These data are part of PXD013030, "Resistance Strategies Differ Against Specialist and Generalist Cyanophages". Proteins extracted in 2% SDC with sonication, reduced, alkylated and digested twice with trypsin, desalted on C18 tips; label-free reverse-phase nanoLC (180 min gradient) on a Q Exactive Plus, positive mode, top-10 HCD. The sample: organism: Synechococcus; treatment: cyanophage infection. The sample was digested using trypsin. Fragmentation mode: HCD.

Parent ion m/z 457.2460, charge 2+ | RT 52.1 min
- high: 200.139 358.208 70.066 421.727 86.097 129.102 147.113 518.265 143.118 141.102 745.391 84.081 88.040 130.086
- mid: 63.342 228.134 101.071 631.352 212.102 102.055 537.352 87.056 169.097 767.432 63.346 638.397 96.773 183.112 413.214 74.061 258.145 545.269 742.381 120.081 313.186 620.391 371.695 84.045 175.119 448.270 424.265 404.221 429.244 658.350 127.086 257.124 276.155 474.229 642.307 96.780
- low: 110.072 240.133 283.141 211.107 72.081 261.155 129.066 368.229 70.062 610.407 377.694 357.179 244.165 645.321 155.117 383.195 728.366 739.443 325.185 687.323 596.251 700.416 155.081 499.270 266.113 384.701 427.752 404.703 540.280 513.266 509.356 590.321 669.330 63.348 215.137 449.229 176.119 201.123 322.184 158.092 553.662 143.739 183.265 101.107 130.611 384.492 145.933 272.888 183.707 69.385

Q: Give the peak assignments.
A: imm. P at 70.066 | imm. T at 74.061 | imm. Q-NH3 at 84.045 | imm. L/I at 86.097 | imm. N at 87.056 | imm. Q at 101.071 | a2+ at 141.102 | y1-NH3+ at 158.092 | b2+ at 169.097 | y1+ at 175.119 | b3-NH3+ at 266.113 | b3+ at 283.141 | int. PNI at 325.185 | y3+ at 404.221 | y7-NH3++ at 413.214 | y7++ at 421.727 | y4+ at 518.265 | int. PNINT at 540.280 | y5+ at 631.352 | y6-NH3+ at 728.366 | y6+ at 745.391

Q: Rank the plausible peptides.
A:
1. APNINTQR | 99%

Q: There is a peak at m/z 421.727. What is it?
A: The annotation at m/z 421.727 is y7++, which stands for the last 7 residues (PNINTQR), charge 2+.

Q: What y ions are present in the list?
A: y1, y3, y4, y5, y6 and y7.

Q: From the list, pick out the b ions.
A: b2 and b3.

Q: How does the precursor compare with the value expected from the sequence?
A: Error in ppm: -0.3 (calculated m/z 457.2461).